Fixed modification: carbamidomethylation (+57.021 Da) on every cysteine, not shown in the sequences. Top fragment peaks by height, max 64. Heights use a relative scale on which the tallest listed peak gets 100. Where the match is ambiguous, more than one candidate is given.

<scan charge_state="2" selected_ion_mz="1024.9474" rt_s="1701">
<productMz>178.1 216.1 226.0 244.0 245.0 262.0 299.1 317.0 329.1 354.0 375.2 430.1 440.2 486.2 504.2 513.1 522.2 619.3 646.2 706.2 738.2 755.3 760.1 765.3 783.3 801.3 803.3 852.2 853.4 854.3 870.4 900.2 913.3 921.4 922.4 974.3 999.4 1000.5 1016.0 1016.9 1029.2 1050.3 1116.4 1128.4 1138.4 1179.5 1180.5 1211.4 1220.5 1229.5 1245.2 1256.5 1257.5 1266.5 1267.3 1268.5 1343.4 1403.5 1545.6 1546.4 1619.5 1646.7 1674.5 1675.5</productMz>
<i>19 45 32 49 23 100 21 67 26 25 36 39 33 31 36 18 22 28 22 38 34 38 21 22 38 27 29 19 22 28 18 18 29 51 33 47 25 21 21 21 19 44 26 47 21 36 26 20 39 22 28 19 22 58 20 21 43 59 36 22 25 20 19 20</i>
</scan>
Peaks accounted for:
y2 +S[Formyl]K 262.0
y3 +L 375.2
y4 +E 504.2
y5 +D 619.3
y6 +S 706.2
y8 +TN 921.4
y9 +E 1050.3
y10 +E 1179.5
y11 +S 1266.5
y12 +H 1403.5
y14 +TD 1619.5
y17++ +SQL 974.3
b3 +TSQ 317.0
b4 +L 430.1
b6 +TD 646.2
b7 +H 783.3
b8 +S 870.4
b9 +E 999.4
b10 +E 1128.4
b11 +T 1229.5
b12 +N 1343.4
b14 +SD 1545.6
b15 +E 1674.5
y2-H2O 244.0
y4-H2O 486.2
y7-NH3 803.3
y14-H2O++ 801.3
b3-H2O 299.1
b5-H2O 513.1
b7-H2O 765.3
b8-H2O 852.2
b8-NH3 853.4
b11-H2O 1211.4
a7 755.3
precursor-H2O++ 1016.0
y8 iso1 922.4
y10 iso1 1180.5
b14 iso1 1546.4
b15 iso1 1675.5
Rank 1: TSQLTDHSEETNSDELS[Formyl]K - good, 90%
Molecular formula: C81H129N23O39; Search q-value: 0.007; Precursor neutral mass: 2047.880 Da; Order not shown by the fragments: S2-Q3, T5-D6, S17-K18

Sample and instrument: The sample was digested using trypsin. Fragmented using HCD. Low-resolution MS/MS; allow 0.5 m/z on fragment masses.